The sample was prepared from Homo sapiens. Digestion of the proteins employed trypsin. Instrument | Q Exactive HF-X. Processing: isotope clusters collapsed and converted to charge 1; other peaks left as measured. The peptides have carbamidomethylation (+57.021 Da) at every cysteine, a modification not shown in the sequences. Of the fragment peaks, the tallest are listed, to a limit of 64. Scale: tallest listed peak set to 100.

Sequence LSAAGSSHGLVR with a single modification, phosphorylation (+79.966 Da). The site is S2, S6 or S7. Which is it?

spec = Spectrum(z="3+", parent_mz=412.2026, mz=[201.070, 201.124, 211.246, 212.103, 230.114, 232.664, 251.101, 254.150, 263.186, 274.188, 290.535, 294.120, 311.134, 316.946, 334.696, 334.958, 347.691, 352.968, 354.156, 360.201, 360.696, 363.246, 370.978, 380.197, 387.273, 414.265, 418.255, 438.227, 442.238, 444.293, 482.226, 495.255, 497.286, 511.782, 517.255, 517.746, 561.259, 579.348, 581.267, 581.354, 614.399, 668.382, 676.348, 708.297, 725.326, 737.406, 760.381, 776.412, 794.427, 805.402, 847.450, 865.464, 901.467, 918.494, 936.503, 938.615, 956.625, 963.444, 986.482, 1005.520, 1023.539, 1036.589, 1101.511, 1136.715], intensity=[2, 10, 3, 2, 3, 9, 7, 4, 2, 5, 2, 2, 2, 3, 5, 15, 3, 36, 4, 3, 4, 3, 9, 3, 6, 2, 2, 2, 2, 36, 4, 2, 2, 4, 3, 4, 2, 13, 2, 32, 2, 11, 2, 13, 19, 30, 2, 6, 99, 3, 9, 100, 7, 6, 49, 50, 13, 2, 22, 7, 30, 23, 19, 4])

Ion(s) y6++ at 334.696 and y6 at 668.382: match for S6, no match for S7. Agreement with b2 at 201.124, y9++ at 482.226 and y10++ at 517.746 is found for S6 but not for S2. With the modification at S6, the peptide reads LSAAGS(ph)SHGLVR.

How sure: 98%
Peak assignments: 274.188 y2, 387.273 y3, 444.293 y4, 581.354 y5, 668.382 y6, 334.696 y6++, 963.444 y9, 482.226 y9++, 517.746 y10++, 561.259 y11++, 201.124 b2, 737.406 y7-H3PO4, 794.427 y8-H3PO4, 865.464 y9-H3PO4, 936.503 y10-H3PO4, 1023.539 y11-H3PO4, 254.150 b3-H2O, 212.103 internal-SAA-H2O, 230.114 internal-SAA